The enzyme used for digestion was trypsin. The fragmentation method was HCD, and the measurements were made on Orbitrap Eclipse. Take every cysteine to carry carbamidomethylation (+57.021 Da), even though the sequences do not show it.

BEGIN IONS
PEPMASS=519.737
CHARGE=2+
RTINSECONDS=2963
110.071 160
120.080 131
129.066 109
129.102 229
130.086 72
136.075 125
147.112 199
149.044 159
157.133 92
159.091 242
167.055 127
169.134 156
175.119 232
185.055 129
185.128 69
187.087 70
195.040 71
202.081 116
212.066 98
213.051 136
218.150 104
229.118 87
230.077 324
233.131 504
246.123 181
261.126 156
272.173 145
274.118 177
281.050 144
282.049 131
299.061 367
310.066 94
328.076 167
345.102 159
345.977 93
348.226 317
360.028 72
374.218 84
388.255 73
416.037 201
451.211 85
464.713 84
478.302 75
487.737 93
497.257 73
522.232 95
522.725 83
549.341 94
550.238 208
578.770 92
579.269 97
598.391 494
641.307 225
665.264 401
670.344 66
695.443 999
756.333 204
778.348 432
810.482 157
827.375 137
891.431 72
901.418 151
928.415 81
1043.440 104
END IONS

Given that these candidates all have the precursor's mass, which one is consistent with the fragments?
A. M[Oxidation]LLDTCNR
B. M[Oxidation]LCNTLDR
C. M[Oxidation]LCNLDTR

A, namely M[Oxidation]LLDTCNR.

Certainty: secure
Identified fragments:
233.131 a2
778.348 y6
665.264 y5
175.119 y1
550.238 y4
261.126 b2
487.737 precursor-CH4SO++
891.431 y7
Probable co-eluting peptide: GASWIDTADGSANHR (3+), giving b2 129.066, y4 497.257, y6 641.307, y7 756.333, y8 827.375, y9 928.415, y10 1043.440